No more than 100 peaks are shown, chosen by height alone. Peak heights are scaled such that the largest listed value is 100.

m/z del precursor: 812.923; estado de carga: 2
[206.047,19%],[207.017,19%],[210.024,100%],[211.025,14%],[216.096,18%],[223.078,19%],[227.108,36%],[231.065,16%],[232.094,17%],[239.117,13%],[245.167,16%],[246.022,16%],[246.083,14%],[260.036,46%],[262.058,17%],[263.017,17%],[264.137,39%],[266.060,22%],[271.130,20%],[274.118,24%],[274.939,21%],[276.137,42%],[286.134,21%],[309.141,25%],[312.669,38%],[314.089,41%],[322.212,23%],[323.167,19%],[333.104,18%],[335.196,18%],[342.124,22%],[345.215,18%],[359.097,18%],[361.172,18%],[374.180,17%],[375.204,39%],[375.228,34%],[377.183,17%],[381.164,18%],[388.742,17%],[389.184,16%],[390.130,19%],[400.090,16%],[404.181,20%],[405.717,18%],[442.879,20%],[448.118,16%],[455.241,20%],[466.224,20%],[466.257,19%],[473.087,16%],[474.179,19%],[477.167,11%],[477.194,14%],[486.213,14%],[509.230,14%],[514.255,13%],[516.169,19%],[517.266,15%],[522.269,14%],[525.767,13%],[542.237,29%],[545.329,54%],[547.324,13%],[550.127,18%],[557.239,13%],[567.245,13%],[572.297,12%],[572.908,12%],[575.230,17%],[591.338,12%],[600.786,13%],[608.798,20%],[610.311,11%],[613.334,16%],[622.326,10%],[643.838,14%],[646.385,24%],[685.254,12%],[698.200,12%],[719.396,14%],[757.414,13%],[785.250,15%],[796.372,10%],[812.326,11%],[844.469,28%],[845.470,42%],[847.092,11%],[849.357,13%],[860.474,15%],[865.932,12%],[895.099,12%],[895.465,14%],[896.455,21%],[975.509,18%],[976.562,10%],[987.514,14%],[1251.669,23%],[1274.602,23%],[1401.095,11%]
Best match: VFQFQMPTTPISTK, 90%
PTMs: none | Elemental formula: C75H117N17O21S | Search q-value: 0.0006 | Source protein: Membrane-anchored lipid-binding protein SIP3 (SIP3, P38717) | Residues: 492-505 | Taxon: Saccharomyces cerevisiae | Residues whose order the peaks leave open: V1-Q3, P7-T8, P10-I11, S12-K14
Interpreted peaks:
y5 545.329
b3 375.204
y8 844.469
y6 646.385
y3 335.196
y9 975.509
b4 522.269

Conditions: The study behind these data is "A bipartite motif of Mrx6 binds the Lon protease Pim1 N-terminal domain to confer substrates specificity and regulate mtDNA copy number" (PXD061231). Species sampled: Saccharomyces cerevisiae. The sample: material: mitochondria. Protein digestion was performed with trypsin. The peptides were measured on impact II. Fragments with a clear isotope pattern were recalculated as singly charged ions.